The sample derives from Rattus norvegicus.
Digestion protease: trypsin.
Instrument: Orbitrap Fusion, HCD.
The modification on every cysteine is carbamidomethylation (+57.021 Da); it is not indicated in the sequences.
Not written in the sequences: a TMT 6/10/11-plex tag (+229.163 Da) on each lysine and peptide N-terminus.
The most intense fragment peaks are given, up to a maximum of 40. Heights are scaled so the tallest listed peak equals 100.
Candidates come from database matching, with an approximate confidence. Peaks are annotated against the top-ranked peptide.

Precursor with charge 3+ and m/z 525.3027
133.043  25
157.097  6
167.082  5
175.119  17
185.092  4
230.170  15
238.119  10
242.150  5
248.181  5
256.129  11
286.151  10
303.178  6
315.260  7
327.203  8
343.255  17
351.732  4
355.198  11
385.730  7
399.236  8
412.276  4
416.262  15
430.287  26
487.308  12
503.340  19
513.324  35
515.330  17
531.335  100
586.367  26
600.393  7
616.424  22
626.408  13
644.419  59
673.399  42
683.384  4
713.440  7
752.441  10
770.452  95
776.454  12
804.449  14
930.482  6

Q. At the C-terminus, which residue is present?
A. R, that is, arginine.

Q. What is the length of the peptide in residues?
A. Number of residues: 12.

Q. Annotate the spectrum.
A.
- 175.12: y_1
- 303.18: y_2
- 416.26: y_3
- 515.33: y_4
- 586.37: y_5
- 673.40: y_6
- 770.45: y_7
- 385.73: y_7++
- 930.48: y_8
- 343.26: b_1
- 430.29: b_2
- 531.34: b_3
- 644.42: b_4
- 804.45: b_5
- 286.15: y_2-NH3
- 399.24: y_3-NH3
- 752.44: y_7-H2O
- 412.28: b_2-H2O
- 513.32: b_3-H2O
- 626.41: b_4-H2O
- 315.26: a_1
- 503.34: a_3
- 616.42: a_4
- 776.45: a_5
- 157.10: internal PS-CO
- 167.08: internal PS-H2O
- 185.09: internal PS
- 238.12: internal PSA-H2O
- 242.15: internal LQ
- 256.13: internal PSA
- 355.20: internal PSAV
- 133.04: imm C(cam)
- 230.17: tag ion

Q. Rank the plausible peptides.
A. LSTLCPSAVLQR
Conf.: firm, 99%
Other candidates: none

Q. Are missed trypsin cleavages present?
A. No, none.

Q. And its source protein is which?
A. Cullin-associated NEDD8-dissociated protein 1 (Cand1, P97536), residues 1130 to 1141.